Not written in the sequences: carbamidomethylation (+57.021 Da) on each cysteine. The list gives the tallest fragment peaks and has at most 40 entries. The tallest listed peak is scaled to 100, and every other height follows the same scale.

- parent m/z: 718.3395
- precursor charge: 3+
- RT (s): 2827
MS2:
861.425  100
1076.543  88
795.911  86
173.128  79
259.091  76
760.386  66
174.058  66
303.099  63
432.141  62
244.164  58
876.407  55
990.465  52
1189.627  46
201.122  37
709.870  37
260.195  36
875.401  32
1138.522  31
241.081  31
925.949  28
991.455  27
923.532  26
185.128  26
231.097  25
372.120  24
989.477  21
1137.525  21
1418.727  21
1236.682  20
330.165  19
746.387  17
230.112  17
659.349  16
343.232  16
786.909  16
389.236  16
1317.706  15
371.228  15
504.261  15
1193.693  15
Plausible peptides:
#1 [Acetyl]-MEEMATTQISKDELDELK 0.99
Mods: acetylation on the N-terminus
Molecular formula: C89H149N21O36S2
Monoisotopic mass: 2151.9916 Da
Precursor mass error: +2.4 ppm
Matched intensity: 73%
Cleavages seen: 14 of 17
From protein: Plastin-3 (PLS3, A0A8I3P7Y0)
Species: Canis lupus
Neutral mass: 2151.997 Da
Annotation: int(IS-CO) (173.128), b1 (174.058), int(IS) (201.122), int(TQ) (230.112), int(EE-CO) (231.097), int(EE-H2O) (241.081), int(EE) (259.091), y2 (260.195), b2 (303.099), y3-H2O (371.228), y3 (389.236), b3 (432.141), y4 (504.261), y11^2 (659.349), y12^2 (709.870), y6 (746.387), y13^2 (760.386), y14-H2O^2 (786.909), y14^2 (795.911), y7 (861.425), y16^2 (925.949), y17^2 (990.465), y9 (1076.543), y10 (1189.627), y12 (1418.727)

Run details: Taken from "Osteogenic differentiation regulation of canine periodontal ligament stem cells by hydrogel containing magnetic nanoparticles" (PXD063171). The sample originates from Canis lupus lupus. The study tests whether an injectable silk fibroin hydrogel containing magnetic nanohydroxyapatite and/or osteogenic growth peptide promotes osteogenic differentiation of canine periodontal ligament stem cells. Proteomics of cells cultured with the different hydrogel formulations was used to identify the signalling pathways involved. The sample: material: periodontal ligament stem cells. Peptides were produced with trypsin as the protease. The instrument was Q Exactive.